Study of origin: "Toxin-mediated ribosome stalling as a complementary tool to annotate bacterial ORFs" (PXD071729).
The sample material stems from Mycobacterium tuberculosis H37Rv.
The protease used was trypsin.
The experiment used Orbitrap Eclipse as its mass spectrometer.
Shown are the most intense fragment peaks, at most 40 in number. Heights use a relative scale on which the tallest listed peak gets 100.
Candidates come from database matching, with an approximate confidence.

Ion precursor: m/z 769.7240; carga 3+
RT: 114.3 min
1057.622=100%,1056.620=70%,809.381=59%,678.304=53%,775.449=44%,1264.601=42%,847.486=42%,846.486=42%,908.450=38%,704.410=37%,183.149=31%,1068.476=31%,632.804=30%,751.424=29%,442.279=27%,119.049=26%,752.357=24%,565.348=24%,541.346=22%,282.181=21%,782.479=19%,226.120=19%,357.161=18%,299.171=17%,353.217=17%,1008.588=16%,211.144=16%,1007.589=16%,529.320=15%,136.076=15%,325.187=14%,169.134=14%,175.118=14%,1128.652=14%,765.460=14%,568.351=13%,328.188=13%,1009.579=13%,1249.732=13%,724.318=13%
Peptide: LDVLSSLESVPVC(cam)VGYEIDGR (prob. 90%)
Modified residues: carbamidomethylation on C13
Molecular formula: C100H163N25O35S
Precursor error: +1.6 ppm
Organism: Mycobacterium tuberculosis
Measured neutral mass: 2306.150 Da
Order not fixed by the main ion series: L1-V3, L4-V10, P11-V12, Y16-G20
Interpreted peaks: y7 (809.381) | y11 (1264.601) | y8 (908.450) | y9 (1068.476) | y11(2+) (632.804) | y6 (752.357) | int. PVC(cam) (357.161) | immonium Y (136.076) | y1 (175.118) | b3 (328.188)
Another precursor seems to contribute: LGQLGVTLPQVAAPLAAYVPAVR/3 at m/z 768.79, with b3 (299.171) | y4 (442.279) | y5 (541.346) | y6 (704.410) | y7 (775.449) | b8 (782.479) | y8 (846.486) | b10 (1007.589) | y10 (1056.620)